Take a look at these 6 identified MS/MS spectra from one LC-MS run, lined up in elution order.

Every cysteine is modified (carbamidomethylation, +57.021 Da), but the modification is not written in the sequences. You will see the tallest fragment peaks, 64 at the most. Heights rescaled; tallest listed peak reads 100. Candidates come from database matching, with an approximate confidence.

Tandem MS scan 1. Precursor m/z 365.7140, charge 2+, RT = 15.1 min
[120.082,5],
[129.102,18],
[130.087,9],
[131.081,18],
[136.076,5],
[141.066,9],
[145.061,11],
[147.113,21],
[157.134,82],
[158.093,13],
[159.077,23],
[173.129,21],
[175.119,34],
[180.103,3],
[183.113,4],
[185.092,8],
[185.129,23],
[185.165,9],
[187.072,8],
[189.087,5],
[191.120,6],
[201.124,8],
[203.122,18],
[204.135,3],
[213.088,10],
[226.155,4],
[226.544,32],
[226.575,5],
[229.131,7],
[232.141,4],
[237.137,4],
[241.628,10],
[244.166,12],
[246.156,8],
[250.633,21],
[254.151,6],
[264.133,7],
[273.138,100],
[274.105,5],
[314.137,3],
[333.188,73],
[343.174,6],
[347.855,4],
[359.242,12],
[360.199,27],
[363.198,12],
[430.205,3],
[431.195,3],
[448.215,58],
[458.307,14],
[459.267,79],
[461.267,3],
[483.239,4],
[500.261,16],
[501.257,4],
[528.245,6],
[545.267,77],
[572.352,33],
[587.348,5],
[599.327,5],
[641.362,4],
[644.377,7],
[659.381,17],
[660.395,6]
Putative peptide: ASIVNAR (confidence 0.99)
Peaks accounted for:
131.081: a2
141.066: b2-H2O
158.093: y1-NH3
159.077: b2
175.119: y1
229.131: y2-NH3
244.166: a3
246.156: y2
254.151: b3-H2O
343.174: y3-NH3
360.199: y3
459.267: y4
572.352: y5
659.381: y6

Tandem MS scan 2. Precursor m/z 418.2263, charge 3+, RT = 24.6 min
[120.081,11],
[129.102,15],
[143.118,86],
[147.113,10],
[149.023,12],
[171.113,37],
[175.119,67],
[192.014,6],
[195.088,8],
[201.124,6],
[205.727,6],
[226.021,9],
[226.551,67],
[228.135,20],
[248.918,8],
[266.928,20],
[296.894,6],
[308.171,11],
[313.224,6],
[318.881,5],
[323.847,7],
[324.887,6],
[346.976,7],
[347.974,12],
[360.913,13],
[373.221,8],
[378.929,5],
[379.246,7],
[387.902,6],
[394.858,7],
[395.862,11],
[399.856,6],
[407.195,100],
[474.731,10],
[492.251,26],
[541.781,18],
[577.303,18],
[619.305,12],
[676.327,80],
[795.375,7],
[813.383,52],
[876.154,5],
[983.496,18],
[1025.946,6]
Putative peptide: VAVGIHGSDIER (confidence 0.99)
Peaks accounted for:
143.118: a2
171.113: b2
175.119: y1
195.088: internal HG
228.135: internal AVG
308.171: internal GIH
407.195: y7 2+
492.251: y9 2+
541.781: y10 2+
577.303: y11 2+
619.305: y5
676.327: y6
795.375: y7-H2O
813.383: y7
983.496: y9

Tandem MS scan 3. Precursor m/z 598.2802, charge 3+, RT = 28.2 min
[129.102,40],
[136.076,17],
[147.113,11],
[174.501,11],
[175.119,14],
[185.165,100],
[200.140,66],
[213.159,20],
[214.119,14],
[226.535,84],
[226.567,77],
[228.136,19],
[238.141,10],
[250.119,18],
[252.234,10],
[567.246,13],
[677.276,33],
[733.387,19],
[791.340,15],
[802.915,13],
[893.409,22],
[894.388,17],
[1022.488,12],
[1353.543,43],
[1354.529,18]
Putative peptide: LVNLSDEECAEEEKK (confidence 0.90)
Peaks accounted for:
129.102: y1-H2O
147.113: y1
185.165: a2
213.159: b2
567.246: y9-H2O 2+
677.276: y11 2+
733.387: y6
893.409: y7
1353.543: y11

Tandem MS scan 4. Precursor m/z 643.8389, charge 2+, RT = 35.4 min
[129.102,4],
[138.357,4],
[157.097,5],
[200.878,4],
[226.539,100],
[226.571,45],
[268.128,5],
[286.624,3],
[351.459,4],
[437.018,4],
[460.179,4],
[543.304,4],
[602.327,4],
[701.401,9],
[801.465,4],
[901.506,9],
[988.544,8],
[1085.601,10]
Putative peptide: SNPSTVVNIEAR (confidence 0.90)
Peaks accounted for:
543.304: y10 2+
602.327: y5
701.401: y6
901.506: y8
988.544: y9
1085.601: y10

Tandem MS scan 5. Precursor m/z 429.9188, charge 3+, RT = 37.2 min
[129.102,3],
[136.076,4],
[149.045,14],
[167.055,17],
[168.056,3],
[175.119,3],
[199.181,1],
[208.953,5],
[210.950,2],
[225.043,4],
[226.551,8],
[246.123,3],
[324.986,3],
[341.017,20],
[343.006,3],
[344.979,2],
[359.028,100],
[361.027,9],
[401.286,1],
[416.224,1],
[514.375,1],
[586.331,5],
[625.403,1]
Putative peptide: YGKEPAQILLR (confidence 0.90)
Peaks accounted for:
136.076: immonium Y
175.119: y1
401.286: y3
514.375: y4
625.403: y5-NH3

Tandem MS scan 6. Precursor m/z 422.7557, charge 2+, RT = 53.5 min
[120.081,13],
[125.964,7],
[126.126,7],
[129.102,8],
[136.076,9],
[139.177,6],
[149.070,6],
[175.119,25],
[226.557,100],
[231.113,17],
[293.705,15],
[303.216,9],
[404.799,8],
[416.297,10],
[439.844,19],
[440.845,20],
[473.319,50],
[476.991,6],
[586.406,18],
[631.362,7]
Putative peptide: (-17.03)-QFLGLKR (confidence 0.99)
Peaks accounted for:
120.081: immonium F
175.119: y1
231.113: a2
293.705: y5 2+
303.216: y2
416.297: y3
473.319: y4
586.406: y5

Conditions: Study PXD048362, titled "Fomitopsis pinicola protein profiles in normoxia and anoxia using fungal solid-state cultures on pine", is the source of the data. The sample derives from Fomitopsis pinicola. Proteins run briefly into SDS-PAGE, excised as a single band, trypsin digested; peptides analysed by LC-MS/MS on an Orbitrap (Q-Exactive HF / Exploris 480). Enzyme: trypsin. Spectra were acquired on Orbitrap Exploris 480.